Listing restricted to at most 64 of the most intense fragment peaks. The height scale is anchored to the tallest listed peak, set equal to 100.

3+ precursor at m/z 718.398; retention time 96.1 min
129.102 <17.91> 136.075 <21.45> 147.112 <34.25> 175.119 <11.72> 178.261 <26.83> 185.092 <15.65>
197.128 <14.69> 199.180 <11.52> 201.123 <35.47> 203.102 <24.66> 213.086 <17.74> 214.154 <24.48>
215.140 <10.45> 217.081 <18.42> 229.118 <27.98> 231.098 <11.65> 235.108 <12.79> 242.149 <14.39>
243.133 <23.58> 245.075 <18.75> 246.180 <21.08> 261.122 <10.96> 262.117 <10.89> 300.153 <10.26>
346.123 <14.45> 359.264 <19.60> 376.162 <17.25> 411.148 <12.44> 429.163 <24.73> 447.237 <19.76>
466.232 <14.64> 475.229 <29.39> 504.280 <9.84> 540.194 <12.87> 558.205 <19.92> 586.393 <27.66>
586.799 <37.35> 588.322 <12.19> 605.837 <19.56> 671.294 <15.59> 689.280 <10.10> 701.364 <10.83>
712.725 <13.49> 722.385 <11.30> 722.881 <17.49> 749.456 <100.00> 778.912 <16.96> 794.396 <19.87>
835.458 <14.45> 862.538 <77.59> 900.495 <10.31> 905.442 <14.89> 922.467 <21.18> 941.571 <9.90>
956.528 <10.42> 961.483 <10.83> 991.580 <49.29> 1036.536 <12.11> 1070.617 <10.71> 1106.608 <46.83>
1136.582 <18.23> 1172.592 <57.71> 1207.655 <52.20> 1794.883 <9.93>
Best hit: QILEILSALPNDQKENVTK
Confidence: highly likely, 90%
Modifications: none | Elemental formula: C94H161N25O32 | Calculated mass: 2152.1739 Da | Intensity explained: 20% | Backbone bonds with an ion: 7 of 18 | Precursor neutral mass: 2152.172 Da | Residues the ladder does not order: Q1-I2, L3-E4, S7-L9, P10-N11, D12-T18
Ions assigned: 129.102 [y1-H2O+], 147.112 [y1+], 214.154 [a2+], 242.149 [b2+], 586.799 [y10++], 712.725 [precursor-NH3+++], 722.385 [y13++], 722.881 [y13++ iso1], 778.912 [y14++], 835.458 [y15++], 956.528 [y17++], 961.483 [y8+], 1172.592 [y10+]

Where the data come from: Sample details: organism: Saccharomyces cerevisiae. Digestion was done with trypsin. Fragmentation used: HCD.